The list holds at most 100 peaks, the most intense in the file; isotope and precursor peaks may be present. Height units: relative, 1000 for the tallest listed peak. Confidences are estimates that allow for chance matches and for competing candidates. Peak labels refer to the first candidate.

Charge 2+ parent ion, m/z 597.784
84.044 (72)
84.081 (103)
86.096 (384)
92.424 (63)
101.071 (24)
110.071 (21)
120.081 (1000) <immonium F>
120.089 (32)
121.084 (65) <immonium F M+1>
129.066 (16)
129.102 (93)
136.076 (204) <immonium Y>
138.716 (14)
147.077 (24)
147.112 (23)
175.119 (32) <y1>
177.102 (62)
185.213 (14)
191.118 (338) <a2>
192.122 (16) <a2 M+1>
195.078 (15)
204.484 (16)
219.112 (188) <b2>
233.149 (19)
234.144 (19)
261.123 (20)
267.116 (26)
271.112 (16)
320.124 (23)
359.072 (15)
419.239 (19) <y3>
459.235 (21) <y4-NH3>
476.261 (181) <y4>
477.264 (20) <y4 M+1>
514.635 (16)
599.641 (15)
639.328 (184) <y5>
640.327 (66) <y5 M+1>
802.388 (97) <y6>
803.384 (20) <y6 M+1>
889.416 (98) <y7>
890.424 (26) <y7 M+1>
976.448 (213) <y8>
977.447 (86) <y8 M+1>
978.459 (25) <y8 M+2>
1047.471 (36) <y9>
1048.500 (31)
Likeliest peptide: FASSYYGPFR 99%
Molecular formula: C58H75N13O15 | Theoretical neutral mass: 1193.5506 Da | Cleavages seen: 8 of 9 | Neutral mass: 1193.553 Da | Order not fixed by the main ion series: P8-F9

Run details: The sample: organism: Helicobacter pylori. enzyme=trypsin.